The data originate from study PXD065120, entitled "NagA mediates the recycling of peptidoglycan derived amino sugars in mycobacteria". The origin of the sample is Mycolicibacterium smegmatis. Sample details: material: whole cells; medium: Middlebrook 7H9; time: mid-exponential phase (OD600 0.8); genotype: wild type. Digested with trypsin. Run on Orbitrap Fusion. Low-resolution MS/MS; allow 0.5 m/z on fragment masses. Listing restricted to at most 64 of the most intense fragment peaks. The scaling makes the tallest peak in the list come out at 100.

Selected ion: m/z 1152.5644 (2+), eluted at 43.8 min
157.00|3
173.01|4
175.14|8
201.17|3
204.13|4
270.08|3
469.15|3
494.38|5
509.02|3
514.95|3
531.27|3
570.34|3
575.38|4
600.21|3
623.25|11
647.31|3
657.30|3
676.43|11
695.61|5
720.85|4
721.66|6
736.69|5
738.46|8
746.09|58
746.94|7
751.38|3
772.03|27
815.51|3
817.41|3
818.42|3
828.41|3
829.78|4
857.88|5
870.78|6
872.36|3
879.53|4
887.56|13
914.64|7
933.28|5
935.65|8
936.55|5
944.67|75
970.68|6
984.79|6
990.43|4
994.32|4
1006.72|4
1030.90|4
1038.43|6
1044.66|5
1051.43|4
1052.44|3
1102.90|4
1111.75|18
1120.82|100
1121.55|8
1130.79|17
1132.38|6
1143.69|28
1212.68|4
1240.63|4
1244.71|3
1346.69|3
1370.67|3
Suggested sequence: TVTDNPADTAGEATAGRPAFVSR (fairly confident, 90%)
PTMs: none
Error: +0.0 ppm
Backbone bonds with an ion: 7 of 22
Protein: 3-oxoacyl-[acyl-carrier-protein] reductase MabA (mabA, P71534)
Protein positions: 2-24
Neutral mass: 2303.114 Da
Order not fixed by the main ion series: T1-V2, T3-D4, P6-D8, A10-R17, P18-S22
What each peak is:
m/z 173.01: a2
m/z 175.14: y1
m/z 201.17: b2
m/z 531.27: b5
m/z 600.21: a6
m/z 676.43: y6
m/z 695.61: y14++
m/z 746.09: y15++
m/z 815.51: y7-NH3
m/z 887.56: y18++ or a9
m/z 944.67: y19++
m/z 1044.66: y10-NH3
m/z 1143.69: prec-H2O++
m/z 1244.71: y12-NH3